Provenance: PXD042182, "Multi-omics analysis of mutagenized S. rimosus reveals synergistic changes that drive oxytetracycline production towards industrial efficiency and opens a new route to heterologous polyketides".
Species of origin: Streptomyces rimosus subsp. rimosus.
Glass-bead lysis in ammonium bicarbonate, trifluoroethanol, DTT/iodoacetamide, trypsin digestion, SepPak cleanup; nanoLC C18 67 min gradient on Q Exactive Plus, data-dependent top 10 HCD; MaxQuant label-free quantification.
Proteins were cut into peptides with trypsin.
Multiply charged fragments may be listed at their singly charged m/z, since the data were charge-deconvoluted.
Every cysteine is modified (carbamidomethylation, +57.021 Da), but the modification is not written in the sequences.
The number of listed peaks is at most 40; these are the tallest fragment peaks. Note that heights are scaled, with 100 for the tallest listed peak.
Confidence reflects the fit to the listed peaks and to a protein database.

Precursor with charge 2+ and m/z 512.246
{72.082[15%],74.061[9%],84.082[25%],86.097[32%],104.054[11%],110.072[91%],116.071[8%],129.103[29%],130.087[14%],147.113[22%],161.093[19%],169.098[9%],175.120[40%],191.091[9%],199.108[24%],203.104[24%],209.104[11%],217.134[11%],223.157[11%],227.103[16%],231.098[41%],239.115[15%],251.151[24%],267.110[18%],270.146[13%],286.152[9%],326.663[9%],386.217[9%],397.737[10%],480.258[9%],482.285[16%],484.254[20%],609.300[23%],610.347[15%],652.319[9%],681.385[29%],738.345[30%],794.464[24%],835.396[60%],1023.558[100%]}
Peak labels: 835.396 y7; 175.120 y1; 738.345 y6; 609.300 y5; 161.093 a2; 74.061 a1; 480.258 y4
Call: TSPEEYAAR (90%)
Elemental formula: C43H66N12O17
Intensity explained: 21%
Cleavages seen: 5 of 8
From protein: Ribosomal RNA small subunit methyltransferase C (rsmC, A0ABY3Z1P8)
Neutral mass: 1022.477 Da